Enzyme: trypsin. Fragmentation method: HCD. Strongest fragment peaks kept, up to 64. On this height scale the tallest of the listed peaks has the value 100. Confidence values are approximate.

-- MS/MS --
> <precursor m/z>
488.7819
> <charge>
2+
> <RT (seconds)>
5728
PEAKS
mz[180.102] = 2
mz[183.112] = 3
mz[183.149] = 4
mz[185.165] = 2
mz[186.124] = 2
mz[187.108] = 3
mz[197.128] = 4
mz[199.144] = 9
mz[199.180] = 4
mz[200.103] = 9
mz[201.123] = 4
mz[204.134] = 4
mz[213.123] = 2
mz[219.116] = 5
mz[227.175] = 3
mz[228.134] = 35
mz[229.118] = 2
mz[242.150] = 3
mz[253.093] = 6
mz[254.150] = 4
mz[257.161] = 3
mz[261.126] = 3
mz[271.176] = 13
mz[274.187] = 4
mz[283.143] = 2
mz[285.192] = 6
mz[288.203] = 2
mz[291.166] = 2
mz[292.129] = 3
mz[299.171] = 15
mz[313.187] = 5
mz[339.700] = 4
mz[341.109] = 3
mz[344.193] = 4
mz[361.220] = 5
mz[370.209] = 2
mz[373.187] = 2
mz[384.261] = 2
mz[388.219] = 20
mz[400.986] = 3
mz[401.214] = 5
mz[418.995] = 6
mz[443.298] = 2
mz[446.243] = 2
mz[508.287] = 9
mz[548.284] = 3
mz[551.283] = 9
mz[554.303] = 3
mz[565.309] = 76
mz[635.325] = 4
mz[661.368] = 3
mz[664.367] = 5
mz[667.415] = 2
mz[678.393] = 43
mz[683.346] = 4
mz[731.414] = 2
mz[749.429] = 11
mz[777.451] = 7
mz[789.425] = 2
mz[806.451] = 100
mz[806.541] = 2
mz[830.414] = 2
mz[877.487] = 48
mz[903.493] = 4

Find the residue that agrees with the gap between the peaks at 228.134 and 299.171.
The gap comes to 71.037. The residue that fits is alanine (A), residue mass 71.037.

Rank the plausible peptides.
VAGAIGFSVR (99%)

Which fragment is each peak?
274.187 (y2), 361.220 (y3), 508.287 (y4), 565.309 (y5), 678.393 (y6), 339.700 (y6++), 749.429 (y7), 806.451 (y8), 877.487 (y9), 228.134 (b3), 299.171 (b4), 257.161 (y2-NH3), 344.193 (y3-NH3), 548.284 (y5-NH3), 661.368 (y6-NH3), 731.414 (y7-H2O), 789.425 (y8-NH3), 271.176 (a4), 187.108 (internal SV), 200.103 (internal AGA), 242.150 (internal GAI), 292.129 (internal GFS), 313.187 (internal AGAI)

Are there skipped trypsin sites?
None.

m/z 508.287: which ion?
m/z 508.287 is assigned as y4, that is, the last 4 residues (FSVR), charge 1+.